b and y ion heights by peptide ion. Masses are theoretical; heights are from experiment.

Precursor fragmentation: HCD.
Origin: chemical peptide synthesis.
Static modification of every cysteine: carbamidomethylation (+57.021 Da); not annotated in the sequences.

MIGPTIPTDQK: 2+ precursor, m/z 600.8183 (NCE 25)
147.113; 3 (y1),
245.132; 33 (b2),
275.171; 8 (y2),
302.153; 12 (b3),
390.198; 1 (y3),
450.245; 22 (y8^2),
478.756; 37 (y9^2),
500.254; 3 (b5),
535.298; 10 (y10^2),
588.299; 77 (y5),
613.338; 9 (b6),
701.383; 7 (y6),
802.430; 6 (y7),
899.483; 17 (y8),
926.465; 2 (b9),
956.505; 100 (y9),
1069.589; 4 (y10)

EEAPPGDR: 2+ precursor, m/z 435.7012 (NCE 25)
175.119; 3 (y1),
259.092; 13 (b2),
271.140; 100 (y5^2),
306.659; 10 (y6^2),
330.130; 3 (b3),
347.167; 4 (y3),
444.220; 41 (y4),
541.273; 47 (y5),
612.310; 23 (y6)

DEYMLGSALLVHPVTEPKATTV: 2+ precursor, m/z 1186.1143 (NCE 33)
110.071; 2 (imm H),
219.134; 4 (y2),
245.077; 49 (b2),
408.140; 100 (b3),
519.314; 4 (y5),
539.181; 28 (b4),
590.322; 2 (y11^2),
616.366; 42 (y6),
652.265; 9 (b5),
696.398; 2 (y13^2),
709.286; 6 (b6),
745.409; 4 (y7),
788.459; 1 (y15^2),
796.318; 5 (b7),
831.975; 2 (y16^2),
846.457; 6 (y8),
860.486; 4 (y17^2),
867.355; 10 (b8),
917.028; 2 (y18^2),
945.525; 2 (y9),
980.439; 12 (b9),
982.548; 3 (y19^2),
1026.527; 4 (b19^2),
1042.578; 42 (y10),
1064.080; 2 (y20^2),
1077.051; 2 (b20^2),
1093.523; 5 (b10),
1179.637; 26 (y11),
1278.705; 9 (y12),
1329.651; 7 (b12),
1391.789; 6 (y13),
1504.873; 3 (y14)

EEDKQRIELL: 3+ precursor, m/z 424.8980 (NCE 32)
132.102; 100 (y1),
245.186; 6 (y2),
259.092; 8 (b2),
393.691; 11 (b6^2),
450.233; 12 (b7^2),
514.754; 42 (b8^2),
571.296; 8 (b9^2),
899.458; 3 (b7),
1028.501; 12 (b8)

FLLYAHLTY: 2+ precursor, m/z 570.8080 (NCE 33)
182.081; 49 (y1),
261.160; 100 (b2),
283.129; 20 (y2),
374.244; 8 (b3),
533.272; 38 (y4),
604.309; 28 (y5),
745.403; 10 (b6),
767.372; 41 (y6),
858.487; 6 (b7),
880.456; 85 (y7),
959.535; 7 (b8),
993.540; 13 (y8)

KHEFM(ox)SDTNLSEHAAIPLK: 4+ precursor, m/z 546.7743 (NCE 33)
147.113; 50 (y1),
260.197; 14 (y2),
266.161; 13 (b2),
345.157; 2 (b5^2),
357.250; 100 (y3),
375.237; 24 (y7^2),
395.204; 10 (b3),
439.758; 2 (y8^2),
446.187; 16 (b7^2),
470.334; 8 (y4),
483.274; 19 (y9^2),
496.711; 3 (b8^2),
524.896; 3 (b13^3),
539.816; 16 (y10^2),
541.371; 14 (y5),
542.272; 18 (b4),
548.575; 9 (b14^3),
553.732; 8 (b9^2),
572.255; 8 (b15^3),
596.838; 14 (y11^2),
612.408; 24 (y6),
647.362; 21 (y12^2),
704.875; 7 (y13^2),
748.391; 12 (y14^2),
749.467; 11 (y7),
786.841; 5 (b13^2),
822.360; 8 (b14^2),
857.878; 38 (b15^2),
878.509; 7 (y8),
891.367; 7 (b7),
914.420; 15 (b16^2),
965.541; 15 (y9),
1078.625; 2 (y10),
1106.457; 6 (b9)

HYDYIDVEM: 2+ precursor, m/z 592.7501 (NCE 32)
150.058; 46 (y1),
279.101; 8 (y2),
301.130; 22 (b2),
416.156; 15 (b3),
579.220; 32 (b4),
692.304; 18 (b5),
807.331; 100 (b6),
906.399; 27 (b7),
1035.442; 9 (b8)

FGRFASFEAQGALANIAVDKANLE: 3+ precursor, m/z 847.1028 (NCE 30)
148.060; 25 (y1),
261.145; 30 (y2),
471.727; 13 (b8^2),
507.246; 16 (b9^2),
571.275; 28 (b10^2),
574.320; 20 (y5),
579.304; 11 (b5),
599.786; 62 (b11^2),
635.304; 57 (b12^2),
666.336; 10 (b6),
689.346; 36 (y6),
691.846; 22 (b13^2),
727.365; 21 (b14^2),
788.415; 38 (y7),
813.404; 15 (b7),
840.928; 33 (b16^2),
859.452; 100 (y8),
942.447; 38 (b8),
972.536; 16 (y9),
1013.484; 30 (b9),
1083.061; 10 (b21^2),
1086.579; 28 (y10),
1140.082; 32 (b22^2),
1141.542; 38 (b10),
1157.616; 30 (y11),
1198.564; 12 (b11),
1269.601; 41 (b12),
1382.685; 9 (b13),
1453.722; 8 (b14)

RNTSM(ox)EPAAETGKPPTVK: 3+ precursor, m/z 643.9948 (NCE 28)
147.113; 23 (y1),
246.181; 5 (y2),
363.729; 5 (y7^2),
368.158; 20 (b6^2),
372.199; 5 (b3),
414.253; 22 (y8^2),
416.685; 36 (b7^2),
452.203; 33 (b8^2),
459.231; 6 (b4),
478.774; 10 (y9^2),
487.722; 21 (b9^2),
514.293; 18 (y10^2),
541.334; 87 (y5),
549.811; 3 (y11^2),
552.243; 9 (b10^2),
598.338; 35 (y12^2),
602.767; 6 (b11^2),
606.266; 21 (b5),
669.429; 8 (y6),
726.451; 36 (y7),
735.309; 100 (b6),
743.851; 3 (b14^2),
827.499; 48 (y8),
842.902; 9 (b16^2),
892.436; 16 (b17^2),
903.399; 34 (b8),
956.541; 35 (y9),
974.436; 24 (b9),
1027.578; 28 (y10),
1098.615; 9 (y11),
1103.479; 17 (b10),
1195.668; 5 (y12),
1204.526; 5 (b11),
1261.548; 5 (b12),
1389.643; 3 (b13)

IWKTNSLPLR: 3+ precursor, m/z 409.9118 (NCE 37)
175.119; 100 (y1),
193.132; 6 (y3^2),
288.203; 14 (y2),
300.171; 3 (b2),
322.182; 8 (b5^2),
385.256; 79 (y3),
464.782; 5 (y8^2),
498.340; 9 (y4),
527.308; 2 (b9^2),
585.372; 11 (y5),
699.415; 18 (y6),
730.388; 2 (b6),
800.462; 60 (y7),
928.557; 6 (y8)

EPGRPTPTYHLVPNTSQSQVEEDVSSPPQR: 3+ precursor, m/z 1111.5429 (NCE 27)
497.283; 47 (y4),
568.778; 35 (b10^2),
584.315; 12 (y5),
625.320; 65 (b11^2),
671.347; 18 (y6),
674.854; 88 (b12^2),
770.416; 18 (y7),
885.442; 6 (y8),
938.471; 6 (b17^2),
992.964; 100 (y18^2),
999.489; 12 (b9),
1014.485; 12 (y9),
1042.498; 12 (y19^2),
1046.016; 12 (b19^2),
1095.551; 12 (b20^2),
1136.548; 6 (b10),
1143.528; 24 (y10),
1160.072; 12 (b21^2),
1224.593; 6 (b22^2),
1242.596; 12 (y11),
1249.632; 12 (b11),
1282.107; 12 (b23^2),
1331.641; 12 (b24^2),
1348.701; 59 (b12),
1370.655; 6 (y12),
1418.673; 12 (b26^2),
1457.687; 12 (y13),
1984.921; 29 (y18)

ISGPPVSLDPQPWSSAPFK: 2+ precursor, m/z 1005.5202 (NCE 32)
147.113; 8 (y1),
201.123; 2 (b2),
258.145; 4 (b3),
294.181; 30 (y2),
355.198; 7 (b4),
391.234; 62 (y3),
452.250; 4 (b5),
462.271; 16 (y4),
549.303; 14 (y5),
551.319; 16 (b6),
636.335; 21 (y6),
638.351; 9 (b7),
751.435; 3 (b8),
822.414; 5 (y7),
828.425; 2 (y15^2),
866.462; 6 (b9),
876.951; 29 (y16^2),
905.462; 2 (y17^2),
919.467; 60 (y8),
1047.526; 2 (y9),
1091.573; 3 (b11),
1144.579; 100 (y10),
1259.605; 23 (y11),
1372.690; 9 (y12),
1459.722; 23 (y13),
1461.737; 2 (b14),
1558.790; 5 (y14),
1655.843; 14 (y15)

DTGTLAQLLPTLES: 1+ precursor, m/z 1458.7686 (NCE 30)
217.082; 7 (b2),
375.151; 12 (b4),
488.235; 17 (b5),
546.277; 64 (y5),
559.272; 34 (b6),
659.361; 36 (y6),
687.331; 48 (b7),
800.415; 100 (b8),
913.499; 33 (b9)